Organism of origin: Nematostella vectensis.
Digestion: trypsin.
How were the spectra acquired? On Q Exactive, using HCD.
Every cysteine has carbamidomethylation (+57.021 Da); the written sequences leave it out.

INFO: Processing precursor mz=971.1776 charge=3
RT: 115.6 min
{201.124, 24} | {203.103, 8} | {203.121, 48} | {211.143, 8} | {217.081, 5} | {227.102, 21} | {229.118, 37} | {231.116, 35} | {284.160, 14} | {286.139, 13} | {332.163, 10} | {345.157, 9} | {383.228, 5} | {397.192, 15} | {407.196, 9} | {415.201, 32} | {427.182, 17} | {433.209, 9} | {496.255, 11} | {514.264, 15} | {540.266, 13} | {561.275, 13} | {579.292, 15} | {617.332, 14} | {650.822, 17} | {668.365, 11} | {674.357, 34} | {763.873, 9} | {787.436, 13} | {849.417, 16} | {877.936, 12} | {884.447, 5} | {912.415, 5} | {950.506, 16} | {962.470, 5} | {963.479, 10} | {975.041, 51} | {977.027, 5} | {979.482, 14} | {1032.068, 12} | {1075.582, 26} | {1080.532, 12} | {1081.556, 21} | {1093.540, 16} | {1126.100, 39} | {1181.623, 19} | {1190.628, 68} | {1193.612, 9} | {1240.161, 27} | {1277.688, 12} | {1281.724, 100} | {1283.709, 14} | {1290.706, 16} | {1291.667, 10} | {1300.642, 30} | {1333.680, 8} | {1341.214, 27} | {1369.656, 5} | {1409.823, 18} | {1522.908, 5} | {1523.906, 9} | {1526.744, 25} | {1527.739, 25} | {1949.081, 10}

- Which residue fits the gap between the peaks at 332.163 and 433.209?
  A residue mass of 101.048, that of threonine (T), matches the observed gap of 101.046.

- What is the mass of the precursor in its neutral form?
  2910.511 Da, calculated as (m/z − 1.00728) × 3.

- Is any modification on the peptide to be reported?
  None.

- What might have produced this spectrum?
  VMTTVETSNPEAELKPGLNLLGPIMEK
Posterior probability: 99%

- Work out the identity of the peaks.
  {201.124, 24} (int(TV)) | {203.103, 8} (int(TT)) | {203.121, 48} (a2) | {211.143, 8} (int(PI)) | {217.081, 5} (none) | {227.102, 21} (int(PE)) | {229.118, 37} (int(VE)) | {231.116, 35} (b2) | {284.160, 14} (none) | {286.139, 13} (none) | {332.163, 10} (b3) | {345.157, 9} (none) | {383.228, 5} (none) | {397.192, 15} (none) | {407.196, 9} (y3) | {415.201, 32} (b4-H2O) | {427.182, 17} (int(PEAE)) | {433.209, 9} (b4) | {496.255, 11} (none) | {514.264, 15} (b5-H2O) | {540.266, 13} (int(PEAEL)) | {561.275, 13} (none) | {579.292, 15} (none) | {617.332, 14} (y5) | {650.822, 17} (none) | {668.365, 11} (int(PEAELK)) | {674.357, 34} (y6) | {763.873, 9} (none) | {787.436, 13} (y7) | {849.417, 16} (none) | {877.936, 12} (none) | {884.447, 5} (none) | {912.415, 5} (none) | {950.506, 16} (none) | {962.470, 5} (none) | {963.479, 10} (none) | {975.041, 51} (y18²⁺) | {977.027, 5} (none) | {979.482, 14} (none) | {1032.068, 12} (y19²⁺) | {1075.582, 26} (y20²⁺) | {1080.532, 12} (none) | {1081.556, 21} (none) | {1093.540, 16} (none) | {1126.100, 39} (y21²⁺) | {1181.623, 19} (y22-H2O²⁺) | {1190.628, 68} (y22²⁺) | {1193.612, 9} (none) | {1240.161, 27} (y23²⁺) | {1277.688, 12} (none) | {1281.724, 100} (y12) | {1283.709, 14} (none) | {1290.706, 16} (none) | {1291.667, 10} (none) | {1300.642, 30} (none) | {1333.680, 8} (none) | {1341.214, 27} (y25²⁺) | {1369.656, 5} (none) | {1409.823, 18} (y13) | {1522.908, 5} (y14) | {1523.906, 9} (y14+i) | {1526.744, 25} (none) | {1527.739, 25} (none) | {1949.081, 10} (y18)

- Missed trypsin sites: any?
  Zero missed sites.

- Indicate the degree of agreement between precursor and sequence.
  The error is +0.9 ppm relative to the theoretical m/z of 971.1767.